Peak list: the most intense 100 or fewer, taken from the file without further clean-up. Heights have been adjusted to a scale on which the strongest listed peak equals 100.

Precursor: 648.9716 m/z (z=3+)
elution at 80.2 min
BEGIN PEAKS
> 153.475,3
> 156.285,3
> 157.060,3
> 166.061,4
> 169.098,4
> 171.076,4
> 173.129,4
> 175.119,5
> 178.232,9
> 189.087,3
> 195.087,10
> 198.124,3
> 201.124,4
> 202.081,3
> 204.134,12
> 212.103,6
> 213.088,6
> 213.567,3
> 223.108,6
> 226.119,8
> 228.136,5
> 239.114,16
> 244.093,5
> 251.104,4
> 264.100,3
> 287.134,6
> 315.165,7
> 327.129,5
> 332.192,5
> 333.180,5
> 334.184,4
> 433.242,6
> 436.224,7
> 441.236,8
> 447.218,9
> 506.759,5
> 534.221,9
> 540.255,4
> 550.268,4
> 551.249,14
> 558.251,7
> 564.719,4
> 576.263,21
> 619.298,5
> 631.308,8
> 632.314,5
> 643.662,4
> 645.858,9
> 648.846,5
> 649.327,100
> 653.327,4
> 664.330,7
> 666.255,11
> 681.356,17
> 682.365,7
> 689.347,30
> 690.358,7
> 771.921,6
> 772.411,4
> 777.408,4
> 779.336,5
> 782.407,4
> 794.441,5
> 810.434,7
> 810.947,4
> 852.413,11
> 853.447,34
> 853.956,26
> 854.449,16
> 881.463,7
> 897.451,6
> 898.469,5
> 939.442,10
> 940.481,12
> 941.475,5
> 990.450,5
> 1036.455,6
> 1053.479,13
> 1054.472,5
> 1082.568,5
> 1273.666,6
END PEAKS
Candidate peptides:
* QLT[Phospho]QDLLNSYIENEGK (98%)
PTMs: phosphorylation on T3 | Formula: C80H130N21O33P | Calculated mass: 1943.8878 Da | Precursor mass error: +2.7 ppm | Share of listed intensity explained: 25% | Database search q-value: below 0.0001 | Protein's organism: Mus musculus
Peak labels: {"204.134": "y2", "315.165": "y3-H2O", "333.180": "y3", "447.218": "y4", "558.251": "y5-H2O", "576.263": "y5", "666.255": "b5", "681.356": "b6-H3PO4", "682.365": "b6-H3PO4 isotope", "689.347": "y6", "779.336": "b6", "794.441": "b7-H3PO4", "852.413": "y7", "939.442": "y8", "1036.455": "y9-NH3", "1053.479": "y9"}

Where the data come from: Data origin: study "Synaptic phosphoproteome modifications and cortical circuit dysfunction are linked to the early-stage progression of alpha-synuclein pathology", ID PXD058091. Organism: Mus musculus. Experimental condition: strain: C57; material: sensorimotor cortex homogenate; treatment: monomeric alpha-synuclein (control); time: 3 months post-injection; extract: phosphopeptide enrichment (PolyMAC). Cleaved with trypsin. Run on Orbitrap Fusion Lumos, fragmented with HCD.